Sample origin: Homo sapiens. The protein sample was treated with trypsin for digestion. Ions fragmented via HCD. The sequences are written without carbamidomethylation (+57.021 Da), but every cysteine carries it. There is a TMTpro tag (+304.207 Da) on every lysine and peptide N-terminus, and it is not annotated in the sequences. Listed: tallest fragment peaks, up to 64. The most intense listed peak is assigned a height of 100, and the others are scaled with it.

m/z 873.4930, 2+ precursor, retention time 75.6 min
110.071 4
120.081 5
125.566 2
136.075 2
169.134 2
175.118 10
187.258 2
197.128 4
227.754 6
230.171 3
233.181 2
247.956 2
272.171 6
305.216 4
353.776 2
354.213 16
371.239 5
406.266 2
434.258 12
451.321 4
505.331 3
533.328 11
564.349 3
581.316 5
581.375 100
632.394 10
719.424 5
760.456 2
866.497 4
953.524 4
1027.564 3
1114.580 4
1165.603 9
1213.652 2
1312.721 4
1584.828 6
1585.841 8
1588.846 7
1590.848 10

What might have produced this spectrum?
EVVSFSPDPLPVR
Confidence: 99%

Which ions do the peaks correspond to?
* 175.118 = y1+ +R
* 371.239 = y3+ +PV
* 581.375 = y5+ +PL
* 1027.564 = y9+
* 1114.580 = y10+ +S
* 1213.652 = y11+ +V
* 1312.721 = y12+ +V
* 434.258 = b1+ +E
* 533.328 = b2+ +V
* 632.394 = b3+ +V
* 719.424 = b4+ +S
* 866.497 = b5+ +F
* 953.524 = b6+ +S
* 1165.603 = b8+ +PD
* 354.213 = y3-NH3+
* 564.349 = y5-NH3+
* 406.266 = a1+
* 505.331 = a2+
* 169.134 = int. PV-CO
* 197.128 = int. PV
* 120.081 = imm(F)
* 305.216 = whole tag

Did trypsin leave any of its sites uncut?
It has none.